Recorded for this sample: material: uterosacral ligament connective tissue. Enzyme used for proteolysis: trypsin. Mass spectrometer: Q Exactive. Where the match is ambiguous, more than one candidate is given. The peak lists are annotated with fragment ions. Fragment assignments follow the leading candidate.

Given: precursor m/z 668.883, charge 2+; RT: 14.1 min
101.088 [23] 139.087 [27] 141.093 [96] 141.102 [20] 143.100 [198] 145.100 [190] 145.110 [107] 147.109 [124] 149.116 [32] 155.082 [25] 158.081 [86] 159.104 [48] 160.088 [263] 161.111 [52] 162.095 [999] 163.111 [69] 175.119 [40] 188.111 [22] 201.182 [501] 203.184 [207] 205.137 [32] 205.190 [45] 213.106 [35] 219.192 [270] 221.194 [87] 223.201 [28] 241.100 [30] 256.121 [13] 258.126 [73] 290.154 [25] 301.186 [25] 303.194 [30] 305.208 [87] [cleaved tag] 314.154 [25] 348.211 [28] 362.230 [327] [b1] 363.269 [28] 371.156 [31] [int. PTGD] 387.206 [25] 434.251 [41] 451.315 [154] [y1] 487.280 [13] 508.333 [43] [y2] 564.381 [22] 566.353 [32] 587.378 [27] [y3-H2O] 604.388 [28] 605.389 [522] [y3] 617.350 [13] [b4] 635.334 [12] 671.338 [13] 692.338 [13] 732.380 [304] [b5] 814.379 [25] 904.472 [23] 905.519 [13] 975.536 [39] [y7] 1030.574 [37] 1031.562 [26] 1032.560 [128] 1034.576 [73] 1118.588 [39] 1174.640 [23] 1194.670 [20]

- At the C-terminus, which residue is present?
  Lysine [K].

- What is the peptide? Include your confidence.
  [iTRAQ8plex]-GPTGDPGK[iTRAQ8plex], fairly high

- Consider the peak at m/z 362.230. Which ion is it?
  m/z 362.230 is labelled b1, which refers to the first residue (G), charge 1+.

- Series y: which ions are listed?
  y1, y2, y3 and y7.